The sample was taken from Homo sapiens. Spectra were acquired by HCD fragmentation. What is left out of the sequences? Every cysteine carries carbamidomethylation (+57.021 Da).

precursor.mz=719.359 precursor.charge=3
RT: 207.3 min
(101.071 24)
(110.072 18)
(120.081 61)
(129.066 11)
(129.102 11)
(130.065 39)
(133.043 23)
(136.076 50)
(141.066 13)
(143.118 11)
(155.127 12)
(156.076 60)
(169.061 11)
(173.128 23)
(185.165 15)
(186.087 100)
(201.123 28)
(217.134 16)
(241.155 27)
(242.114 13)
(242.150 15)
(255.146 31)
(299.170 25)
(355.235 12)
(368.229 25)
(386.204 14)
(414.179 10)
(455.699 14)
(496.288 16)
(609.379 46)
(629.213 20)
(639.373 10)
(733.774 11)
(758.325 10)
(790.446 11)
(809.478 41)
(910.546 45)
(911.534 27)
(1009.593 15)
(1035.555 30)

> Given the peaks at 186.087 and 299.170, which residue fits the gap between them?
The match is leucine or isoleucine (L/I): gap 113.083, residue mass 113.084.

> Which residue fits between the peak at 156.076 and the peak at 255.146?
Between the peaks lies a gap of 99.070, matching valine (V), for which the residue mass is 99.068.

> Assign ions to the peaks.
156.076: y1
255.146: y2
368.229: y3
496.288: y4
609.379: y5
809.478: y7
910.546: y8
1009.593: y9
186.087: b2
299.170: b3
386.204: b4
758.325: b7
169.061: b2-NH3
173.128: internal LS-CO
201.123: internal LS
242.150: internal LQ
355.235: internal LLQ
101.071: immonium Q
110.072: immonium H
133.043: immonium C(cam)

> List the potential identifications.
ANLSDEQCTQVTSLLQLVH (0.99)

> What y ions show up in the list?
y1, y2, y3, y4, y5, y7, y8 and y9.